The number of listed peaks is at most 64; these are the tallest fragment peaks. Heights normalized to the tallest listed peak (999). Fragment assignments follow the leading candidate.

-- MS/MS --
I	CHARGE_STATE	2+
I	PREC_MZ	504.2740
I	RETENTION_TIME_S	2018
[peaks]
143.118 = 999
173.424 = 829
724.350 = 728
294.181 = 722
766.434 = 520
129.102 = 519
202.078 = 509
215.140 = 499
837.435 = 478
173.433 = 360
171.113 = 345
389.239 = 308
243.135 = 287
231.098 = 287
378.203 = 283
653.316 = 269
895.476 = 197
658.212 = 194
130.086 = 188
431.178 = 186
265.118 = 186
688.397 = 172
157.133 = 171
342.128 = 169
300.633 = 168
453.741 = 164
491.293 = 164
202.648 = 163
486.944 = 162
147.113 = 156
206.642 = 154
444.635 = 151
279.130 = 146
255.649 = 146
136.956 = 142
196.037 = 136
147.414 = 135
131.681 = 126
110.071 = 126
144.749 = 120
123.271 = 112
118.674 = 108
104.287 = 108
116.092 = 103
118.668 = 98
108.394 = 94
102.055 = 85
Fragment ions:
m/z 147.113: y(1)
m/z 294.181: y(2)
m/z 653.316: y(5)
m/z 724.350: y(6)
m/z 837.435: y(7)
m/z 171.113: b(2)
m/z 129.102: y(1)-H2O
m/z 130.086: y(1)-NH3
m/z 143.118: a(2)
m/z 431.178: internal AETE
m/z 102.055: imm E
Matches:
1) GIIAETEFK (about even)
2) GLIAETEFK (about even)
Mass alone cannot separate the I and L versions.

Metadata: Digestion: trypsin. Fragmentation: HCD; instrument: Orbitrap Fusion.